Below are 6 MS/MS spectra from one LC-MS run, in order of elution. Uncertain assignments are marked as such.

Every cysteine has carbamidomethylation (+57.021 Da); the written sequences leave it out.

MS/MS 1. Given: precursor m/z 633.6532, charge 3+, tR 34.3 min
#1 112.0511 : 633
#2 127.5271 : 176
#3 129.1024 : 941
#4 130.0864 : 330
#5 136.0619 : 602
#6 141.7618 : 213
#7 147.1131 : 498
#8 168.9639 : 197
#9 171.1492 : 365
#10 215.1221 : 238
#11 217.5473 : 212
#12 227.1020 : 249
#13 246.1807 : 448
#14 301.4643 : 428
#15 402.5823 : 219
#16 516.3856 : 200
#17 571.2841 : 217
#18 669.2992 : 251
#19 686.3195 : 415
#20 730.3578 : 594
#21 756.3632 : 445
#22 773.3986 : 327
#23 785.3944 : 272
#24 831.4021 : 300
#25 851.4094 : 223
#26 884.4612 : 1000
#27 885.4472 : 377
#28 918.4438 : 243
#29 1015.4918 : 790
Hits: {"VVDRDGNKPSTPEEEVK": 0.90}
Modified residues: none; Monoisotopic mass: 1897.9381 Da; Mass error: -0.2 ppm; Backbone bonds with an ion: 7 of 16; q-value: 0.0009; Neutral mass: 1897.938 Da
Ion assignments:
#1 112.0511 : 633 (unknown)
#2 127.5271 : 176 (unknown)
#3 129.1024 : 941 (y1-H2O)
#4 130.0864 : 330 (y1-NH3)
#5 136.0619 : 602 (unknown)
#6 141.7618 : 213 (unknown)
#7 147.1131 : 498 (y1)
#8 168.9639 : 197 (unknown)
#9 171.1492 : 365 (a2)
#10 215.1221 : 238 (unknown)
#11 217.5473 : 212 (unknown)
#12 227.1020 : 249 (internal-PE)
#13 246.1807 : 448 (y2)
#14 301.4643 : 428 (unknown)
#15 402.5823 : 219 (unknown)
#16 516.3856 : 200 (unknown)
#17 571.2841 : 217 (unknown)
#18 669.2992 : 251 (unknown)
#19 686.3195 : 415 (unknown)
#20 730.3578 : 594 (y6)
#21 756.3632 : 445 (b7)
#22 773.3986 : 327 (unknown)
#23 785.3944 : 272 (unknown)
#24 831.4021 : 300 (y7)
#25 851.4094 : 223 (unknown)
#26 884.4612 : 1000 (b8)
#27 885.4472 : 377 (unknown)
#28 918.4438 : 243 (y8)
#29 1015.4918 : 790 (y9)

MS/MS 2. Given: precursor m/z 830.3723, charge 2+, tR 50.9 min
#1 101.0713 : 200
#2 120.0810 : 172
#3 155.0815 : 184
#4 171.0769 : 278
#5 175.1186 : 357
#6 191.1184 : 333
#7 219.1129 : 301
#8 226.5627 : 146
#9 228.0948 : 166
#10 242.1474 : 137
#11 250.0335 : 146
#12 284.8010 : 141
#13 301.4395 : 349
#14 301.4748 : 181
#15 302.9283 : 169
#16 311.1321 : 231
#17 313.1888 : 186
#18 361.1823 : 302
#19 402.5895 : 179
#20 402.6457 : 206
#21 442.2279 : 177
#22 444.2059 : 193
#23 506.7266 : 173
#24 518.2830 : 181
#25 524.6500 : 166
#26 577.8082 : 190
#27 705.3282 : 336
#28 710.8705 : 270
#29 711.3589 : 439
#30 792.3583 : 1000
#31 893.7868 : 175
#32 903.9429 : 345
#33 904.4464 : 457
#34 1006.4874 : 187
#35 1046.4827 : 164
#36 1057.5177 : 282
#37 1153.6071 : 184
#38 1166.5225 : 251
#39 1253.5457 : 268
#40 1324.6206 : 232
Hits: {"AFTSSCTISGNSSGQR": 0.90}
Modified residues: only the fixed ones; Monoisotopic mass: 1658.7318 Da; Mass error: -1.1 ppm; Backbone bonds with an ion: 7 of 15; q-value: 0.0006; Neutral mass: 1658.730 Da
Ion assignments:
#1 101.0713 : 200 (Imm-Q)
#2 120.0810 : 172 (Imm-F)
#3 155.0815 : 184 (unknown)
#4 171.0769 : 278 (unknown)
#5 175.1186 : 357 (y1)
#6 191.1184 : 333 (a2)
#7 219.1129 : 301 (b2)
#8 226.5627 : 146 (unknown)
#9 228.0948 : 166 (unknown)
#10 242.1474 : 137 (unknown)
#11 250.0335 : 146 (unknown)
#12 284.8010 : 141 (unknown)
#13 301.4395 : 349 (unknown)
#14 301.4748 : 181 (unknown)
#15 302.9283 : 169 (unknown)
#16 311.1321 : 231 (unknown)
#17 313.1888 : 186 (unknown)
#18 361.1823 : 302 (unknown)
#19 402.5895 : 179 (unknown)
#20 402.6457 : 206 (unknown)
#21 442.2279 : 177 (unknown)
#22 444.2059 : 193 (unknown)
#23 506.7266 : 173 (unknown)
#24 518.2830 : 181 (unknown)
#25 524.6500 : 166 (unknown)
#26 577.8082 : 190 (unknown)
#27 705.3282 : 336 (y7)
#28 710.8705 : 270 (unknown)
#29 711.3589 : 439 (unknown)
#30 792.3583 : 1000 (y8)
#31 893.7868 : 175 (unknown)
#32 903.9429 : 345 (unknown)
#33 904.4464 : 457 (unknown)
#34 1006.4874 : 187 (y10)
#35 1046.4827 : 164 (unknown)
#36 1057.5177 : 282 (unknown)
#37 1153.6071 : 184 (unknown)
#38 1166.5225 : 251 (y11)
#39 1253.5457 : 268 (y12)
#40 1324.6206 : 232 (unknown)

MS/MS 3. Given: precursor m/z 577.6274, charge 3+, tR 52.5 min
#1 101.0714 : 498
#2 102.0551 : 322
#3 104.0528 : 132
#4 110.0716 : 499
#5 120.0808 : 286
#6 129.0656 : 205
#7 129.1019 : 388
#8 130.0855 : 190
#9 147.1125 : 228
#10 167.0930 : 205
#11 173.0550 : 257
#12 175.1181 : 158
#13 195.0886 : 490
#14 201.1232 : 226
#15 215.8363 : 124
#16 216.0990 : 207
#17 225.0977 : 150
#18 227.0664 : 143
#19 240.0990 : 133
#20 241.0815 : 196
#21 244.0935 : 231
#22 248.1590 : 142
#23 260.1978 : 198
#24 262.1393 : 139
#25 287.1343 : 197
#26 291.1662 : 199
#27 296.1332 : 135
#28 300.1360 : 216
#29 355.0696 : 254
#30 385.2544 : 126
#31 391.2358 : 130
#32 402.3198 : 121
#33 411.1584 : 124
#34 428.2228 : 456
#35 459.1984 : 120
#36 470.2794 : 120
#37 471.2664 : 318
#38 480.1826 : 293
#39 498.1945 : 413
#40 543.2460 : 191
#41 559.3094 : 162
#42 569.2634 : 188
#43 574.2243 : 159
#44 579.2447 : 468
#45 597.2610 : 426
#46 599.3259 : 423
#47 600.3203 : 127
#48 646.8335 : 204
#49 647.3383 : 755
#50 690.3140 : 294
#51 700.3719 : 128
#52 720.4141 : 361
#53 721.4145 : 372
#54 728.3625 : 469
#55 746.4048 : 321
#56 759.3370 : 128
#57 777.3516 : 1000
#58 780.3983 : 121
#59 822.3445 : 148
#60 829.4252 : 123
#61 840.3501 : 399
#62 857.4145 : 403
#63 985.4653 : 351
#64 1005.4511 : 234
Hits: {"RLGGSQEEQVTNAVDK": 0.99}
Modified residues: none; Monoisotopic mass: 1729.8595 Da; Mass error: +0.5 ppm; Backbone bonds with an ion: 8 of 15; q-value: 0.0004; Neutral mass: 1729.860 Da
Ion assignments:
#1 101.0714 : 498 (Imm-Q)
#2 102.0551 : 322 (Imm-E)
#3 104.0528 : 132 (unknown)
#4 110.0716 : 499 (unknown)
#5 120.0808 : 286 (unknown)
#6 129.0656 : 205 (unknown)
#7 129.1019 : 388 (y1-H2O)
#8 130.0855 : 190 (y1-NH3)
#9 147.1125 : 228 (y1)
#10 167.0930 : 205 (unknown)
#11 173.0550 : 257 (unknown)
#12 175.1181 : 158 (unknown)
#13 195.0886 : 490 (unknown)
#14 201.1232 : 226 (unknown)
#15 215.8363 : 124 (unknown)
#16 216.0990 : 207 (unknown)
#17 225.0977 : 150 (unknown)
#18 227.0664 : 143 (unknown)
#19 240.0990 : 133 (unknown)
#20 241.0815 : 196 (unknown)
#21 244.0935 : 231 (unknown)
#22 248.1590 : 142 (unknown)
#23 260.1978 : 198 (unknown)
#24 262.1393 : 139 (y2)
#25 287.1343 : 197 (internal-TNA)
#26 291.1662 : 199 (b6-H2O++)
#27 296.1332 : 135 (unknown)
#28 300.1360 : 216 (unknown)
#29 355.0696 : 254 (unknown)
#30 385.2544 : 126 (unknown)
#31 391.2358 : 130 (unknown)
#32 402.3198 : 121 (unknown)
#33 411.1584 : 124 (unknown)
#34 428.2228 : 456 (unknown)
#35 459.1984 : 120 (unknown)
#36 470.2794 : 120 (unknown)
#37 471.2664 : 318 (b5)
#38 480.1826 : 293 (unknown)
#39 498.1945 : 413 (unknown)
#40 543.2460 : 191 (unknown)
#41 559.3094 : 162 (unknown)
#42 569.2634 : 188 (unknown)
#43 574.2243 : 159 (unknown)
#44 579.2447 : 468 (unknown)
#45 597.2610 : 426 (unknown)
#46 599.3259 : 423 (b6)
#47 600.3203 : 127 (unknown)
#48 646.8335 : 204 (unknown)
#49 647.3383 : 755 (y6)
#50 690.3140 : 294 (unknown)
#51 700.3719 : 128 (a7)
#52 720.4141 : 361 (unknown)
#53 721.4145 : 372 (unknown)
#54 728.3625 : 469 (b7)
#55 746.4048 : 321 (y7)
#56 759.3370 : 128 (unknown)
#57 777.3516 : 1000 (unknown)
#58 780.3983 : 121 (unknown)
#59 822.3445 : 148 (unknown)
#60 829.4252 : 123 (unknown)
#61 840.3501 : 399 (unknown)
#62 857.4145 : 403 (b8)
#63 985.4653 : 351 (b9)
#64 1005.4511 : 234 (unknown)

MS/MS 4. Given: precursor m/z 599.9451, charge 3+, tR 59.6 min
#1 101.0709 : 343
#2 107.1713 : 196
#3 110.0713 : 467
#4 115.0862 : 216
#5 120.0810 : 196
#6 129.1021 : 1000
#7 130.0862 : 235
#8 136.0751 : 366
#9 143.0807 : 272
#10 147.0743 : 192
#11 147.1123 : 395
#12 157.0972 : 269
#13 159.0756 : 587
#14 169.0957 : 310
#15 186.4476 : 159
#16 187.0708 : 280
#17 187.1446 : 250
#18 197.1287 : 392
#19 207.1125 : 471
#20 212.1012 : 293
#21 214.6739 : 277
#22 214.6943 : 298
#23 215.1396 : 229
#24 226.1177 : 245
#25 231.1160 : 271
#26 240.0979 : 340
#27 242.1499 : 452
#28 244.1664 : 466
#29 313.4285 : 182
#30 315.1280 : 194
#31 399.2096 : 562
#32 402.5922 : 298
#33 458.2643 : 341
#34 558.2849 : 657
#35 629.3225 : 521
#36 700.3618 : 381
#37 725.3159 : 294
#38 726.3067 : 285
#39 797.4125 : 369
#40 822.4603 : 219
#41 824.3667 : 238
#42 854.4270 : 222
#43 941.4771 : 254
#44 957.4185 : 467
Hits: {"DAEQEAAAASGPAAGGEAPK": 0.90}
Modified residues: none; Monoisotopic mass: 1796.8177 Da; Mass error: -2.3 ppm; Backbone bonds with an ion: 8 of 19; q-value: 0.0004; Neutral mass: 1796.813 Da
Ion assignments:
#1 101.0709 : 343 (Imm-Q)
#2 107.1713 : 196 (unknown)
#3 110.0713 : 467 (unknown)
#4 115.0862 : 216 (unknown)
#5 120.0810 : 196 (unknown)
#6 129.1021 : 1000 (y1-H2O)
#7 130.0862 : 235 (y1-NH3)
#8 136.0751 : 366 (unknown)
#9 143.0807 : 272 (unknown)
#10 147.0743 : 192 (unknown)
#11 147.1123 : 395 (y1)
#12 157.0972 : 269 (unknown)
#13 159.0756 : 587 (a2)
#14 169.0957 : 310 (unknown)
#15 186.4476 : 159 (unknown)
#16 187.0708 : 280 (b2)
#17 187.1446 : 250 (unknown)
#18 197.1287 : 392 (unknown)
#19 207.1125 : 471 (unknown)
#20 212.1012 : 293 (unknown)
#21 214.6739 : 277 (unknown)
#22 214.6943 : 298 (unknown)
#23 215.1396 : 229 (unknown)
#24 226.1177 : 245 (internal-GPA)
#25 231.1160 : 271 (unknown)
#26 240.0979 : 340 (unknown)
#27 242.1499 : 452 (unknown)
#28 244.1664 : 466 (y2)
#29 313.4285 : 182 (unknown)
#30 315.1280 : 194 (internal-AGGE)
#31 399.2096 : 562 (y9++)
#32 402.5922 : 298 (unknown)
#33 458.2643 : 341 (unknown)
#34 558.2849 : 657 (y6)
#35 629.3225 : 521 (y7)
#36 700.3618 : 381 (y8)
#37 725.3159 : 294 (unknown)
#38 726.3067 : 285 (unknown)
#39 797.4125 : 369 (y9)
#40 822.4603 : 219 (unknown)
#41 824.3667 : 238 (unknown)
#42 854.4270 : 222 (y10)
#43 941.4771 : 254 (unknown)
#44 957.4185 : 467 (unknown)

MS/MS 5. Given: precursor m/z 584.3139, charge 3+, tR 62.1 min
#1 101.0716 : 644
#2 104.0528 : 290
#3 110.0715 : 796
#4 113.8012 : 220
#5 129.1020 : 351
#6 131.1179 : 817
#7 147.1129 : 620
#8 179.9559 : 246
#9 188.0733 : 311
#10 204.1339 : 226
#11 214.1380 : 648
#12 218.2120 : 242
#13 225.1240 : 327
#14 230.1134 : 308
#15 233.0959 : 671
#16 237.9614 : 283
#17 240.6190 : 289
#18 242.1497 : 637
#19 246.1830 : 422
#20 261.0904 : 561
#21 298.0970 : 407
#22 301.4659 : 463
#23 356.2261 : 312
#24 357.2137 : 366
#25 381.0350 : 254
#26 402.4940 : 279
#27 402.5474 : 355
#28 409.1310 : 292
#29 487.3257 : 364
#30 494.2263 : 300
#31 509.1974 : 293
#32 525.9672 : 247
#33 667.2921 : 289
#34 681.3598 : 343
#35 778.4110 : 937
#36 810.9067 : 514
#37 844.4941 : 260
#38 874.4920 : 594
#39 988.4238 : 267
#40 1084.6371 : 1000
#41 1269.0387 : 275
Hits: {"LQQCHPLSATQIQVK": 0.90}
Modified residues: only the fixed ones; Monoisotopic mass: 1749.9196 Da; Mass error: +0.2 ppm; Backbone bonds with an ion: 6 of 14; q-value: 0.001; Neutral mass: 1749.920 Da
Ion assignments:
#1 101.0716 : 644 (Imm-Q)
#2 104.0528 : 290 (unknown)
#3 110.0715 : 796 (Imm-H)
#4 113.8012 : 220 (unknown)
#5 129.1020 : 351 (y1-H2O)
#6 131.1179 : 817 (unknown)
#7 147.1129 : 620 (y1)
#8 179.9559 : 246 (unknown)
#9 188.0733 : 311 (unknown)
#10 204.1339 : 226 (unknown)
#11 214.1380 : 648 (unknown)
#12 218.2120 : 242 (unknown)
#13 225.1240 : 327 (b2-NH3)
#14 230.1134 : 308 (unknown)
#15 233.0959 : 671 (unknown)
#16 237.9614 : 283 (unknown)
#17 240.6190 : 289 (unknown)
#18 242.1497 : 637 (b2)
#19 246.1830 : 422 (y2)
#20 261.0904 : 561 (unknown)
#21 298.0970 : 407 (unknown)
#22 301.4659 : 463 (unknown)
#23 356.2261 : 312 (unknown)
#24 357.2137 : 366 (y3-NH3)
#25 381.0350 : 254 (unknown)
#26 402.4940 : 279 (unknown)
#27 402.5474 : 355 (unknown)
#28 409.1310 : 292 (unknown)
#29 487.3257 : 364 (y4)
#30 494.2263 : 300 (unknown)
#31 509.1974 : 293 (unknown)
#32 525.9672 : 247 (unknown)
#33 667.2921 : 289 (b5)
#34 681.3598 : 343 (unknown)
#35 778.4110 : 937 (unknown)
#36 810.9067 : 514 (y14-NH3++)
#37 844.4941 : 260 (unknown)
#38 874.4920 : 594 (y8)
#39 988.4238 : 267 (unknown)
#40 1084.6371 : 1000 (y10)
#41 1269.0387 : 275 (unknown)

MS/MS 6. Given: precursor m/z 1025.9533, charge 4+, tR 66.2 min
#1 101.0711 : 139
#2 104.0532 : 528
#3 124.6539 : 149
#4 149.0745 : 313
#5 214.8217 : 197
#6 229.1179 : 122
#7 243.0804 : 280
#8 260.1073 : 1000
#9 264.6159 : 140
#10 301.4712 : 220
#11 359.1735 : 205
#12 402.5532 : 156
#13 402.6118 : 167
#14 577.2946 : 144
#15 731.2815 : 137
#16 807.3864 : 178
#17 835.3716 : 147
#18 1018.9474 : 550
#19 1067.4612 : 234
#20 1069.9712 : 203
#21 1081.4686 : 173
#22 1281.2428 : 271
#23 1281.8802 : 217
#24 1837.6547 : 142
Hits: {"MQVDQEEPHVEEQQQQTPAENKAETEEMETSQAGSK": 0.60}
Neutral mass: 4099.784 Da
Ion assignments:
#1 101.0711 : 139 (Imm-Q)
#2 104.0532 : 528 (Imm-M)
#3 124.6539 : 149 (unknown)
#4 149.0745 : 313 (unknown)
#5 214.8217 : 197 (unknown)
#6 229.1179 : 122 (internal-VE)
#7 243.0804 : 280 (b2-NH3)
#8 260.1073 : 1000 (b2)
#9 264.6159 : 140 (unknown)
#10 301.4712 : 220 (unknown)
#11 359.1735 : 205 (b3)
#12 402.5532 : 156 (unknown)
#13 402.6118 : 167 (unknown)
#14 577.2946 : 144 (y6)
#15 731.2815 : 137 (unknown)
#16 807.3864 : 178 (y8)
#17 835.3716 : 147 (unknown)
#18 1018.9474 : 550 (y19++)
#19 1067.4612 : 234 (y10)
#20 1069.9712 : 203 (unknown)
#21 1081.4686 : 173 (b18++)
#22 1281.2428 : 271 (y34+++)
#23 1281.8802 : 217 (unknown)
#24 1837.6547 : 142 (unknown)

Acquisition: The sample is from Sus scrofa domesticus. Protease for the digest: trypsin. Fragment spectra were generated by HCD and measured on Q Exactive HF.